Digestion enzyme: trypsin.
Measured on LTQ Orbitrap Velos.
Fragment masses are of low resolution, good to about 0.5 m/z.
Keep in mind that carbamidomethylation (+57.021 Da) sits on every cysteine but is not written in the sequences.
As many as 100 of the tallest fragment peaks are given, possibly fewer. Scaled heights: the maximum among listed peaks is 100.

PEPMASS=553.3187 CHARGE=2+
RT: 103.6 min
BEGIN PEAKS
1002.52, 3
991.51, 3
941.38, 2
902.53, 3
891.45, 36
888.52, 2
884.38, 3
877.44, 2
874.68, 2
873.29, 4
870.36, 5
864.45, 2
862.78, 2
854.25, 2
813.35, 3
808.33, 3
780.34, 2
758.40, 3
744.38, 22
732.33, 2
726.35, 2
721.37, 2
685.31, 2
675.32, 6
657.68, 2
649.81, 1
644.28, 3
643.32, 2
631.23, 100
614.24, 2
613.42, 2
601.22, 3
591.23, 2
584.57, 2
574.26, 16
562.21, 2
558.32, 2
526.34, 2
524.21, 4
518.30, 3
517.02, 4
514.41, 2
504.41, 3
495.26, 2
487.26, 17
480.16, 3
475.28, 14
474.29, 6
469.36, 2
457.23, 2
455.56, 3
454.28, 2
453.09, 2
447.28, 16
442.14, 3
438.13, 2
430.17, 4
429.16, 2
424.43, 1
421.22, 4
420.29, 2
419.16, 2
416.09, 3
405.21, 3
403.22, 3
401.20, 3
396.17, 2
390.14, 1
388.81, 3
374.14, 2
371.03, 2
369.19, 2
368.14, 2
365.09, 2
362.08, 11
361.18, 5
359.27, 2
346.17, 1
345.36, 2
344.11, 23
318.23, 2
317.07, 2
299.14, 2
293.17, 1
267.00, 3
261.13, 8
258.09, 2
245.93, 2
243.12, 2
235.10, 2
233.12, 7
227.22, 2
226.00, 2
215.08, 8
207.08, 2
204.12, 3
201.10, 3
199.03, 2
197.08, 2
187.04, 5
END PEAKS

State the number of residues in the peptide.
Length: 11 residues.

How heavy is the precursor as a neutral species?
It comes to 1104.623 Da, via (m/z − 1.00728) × 2.

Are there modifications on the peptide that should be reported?
No, none to report.

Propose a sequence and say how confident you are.
LTFIGSPSVGK
How sure: high, 99%

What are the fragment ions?
631.23 [y7], 891.45 [y9], 344.11 [b3-H2O], 744.38 [y8], 487.26 [y5], 574.26 [y6], 447.28 [a4], 475.28 [b4], 362.08 [b3], 215.08 [b2], 204.12 [y2], 601.22 [b6-H2O], 884.38 [b9-H2O], 902.53 [b9], 941.38 [b10-H2O], 457.23 [b4-H2O]

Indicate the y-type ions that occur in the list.
y2, y5, y6, y7, y8 and y9.

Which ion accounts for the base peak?
m/z 631.23 is identified as y7, representing the last 7 residues (GSPSVGK), charge 1+.

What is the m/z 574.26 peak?
The m/z 574.26 peak is y6, meaning the last 6 residues (SPSVGK), charge 1+.

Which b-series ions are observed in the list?
b2, b3, b4 and b9.